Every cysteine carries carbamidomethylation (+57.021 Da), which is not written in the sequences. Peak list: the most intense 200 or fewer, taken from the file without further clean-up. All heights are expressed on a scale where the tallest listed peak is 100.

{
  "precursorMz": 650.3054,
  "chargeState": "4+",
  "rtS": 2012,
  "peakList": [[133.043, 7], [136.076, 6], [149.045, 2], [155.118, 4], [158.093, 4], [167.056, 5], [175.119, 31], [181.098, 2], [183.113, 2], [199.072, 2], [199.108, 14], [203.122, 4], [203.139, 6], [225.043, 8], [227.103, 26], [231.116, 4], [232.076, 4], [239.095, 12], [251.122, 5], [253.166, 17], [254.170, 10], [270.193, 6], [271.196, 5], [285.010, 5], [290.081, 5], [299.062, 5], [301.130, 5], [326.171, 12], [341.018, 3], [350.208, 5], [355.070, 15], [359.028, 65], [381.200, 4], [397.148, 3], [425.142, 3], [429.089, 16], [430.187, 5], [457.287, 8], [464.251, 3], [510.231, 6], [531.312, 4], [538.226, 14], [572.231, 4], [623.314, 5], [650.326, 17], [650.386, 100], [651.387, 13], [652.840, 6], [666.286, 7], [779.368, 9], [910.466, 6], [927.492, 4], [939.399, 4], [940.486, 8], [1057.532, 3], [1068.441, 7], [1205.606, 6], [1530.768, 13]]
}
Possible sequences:
* LGDDHLQCEPEVMFPCGRPGKR (very likely, 90%)
Precursor mass error: -0.5 ppm
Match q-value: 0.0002
Source protein: Vitamin K-dependent protein C (PROC, A0A5F5PZL5)
Marked peaks: C(cam) immonium 133.043 | y1-NH3 158.093 | y1 175.119 | int(PEV) 326.171 | int(GDDH) 425.142 | y4 457.287 | y8(2+) 464.251 | a5 510.231 | b5 538.226 | y11(2+) 652.840 | b7 779.368 | y8-NH3 910.466 | y8 927.492 | b8 939.399 | y9-NH3 1057.532 | b9 1068.441 | y10 1205.606 | y13 1530.768

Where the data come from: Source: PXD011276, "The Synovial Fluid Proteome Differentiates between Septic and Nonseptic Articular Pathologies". Taxonomy: Equus caballus. Cleaved with trypsin. The mass spectrometer was Q Exactive.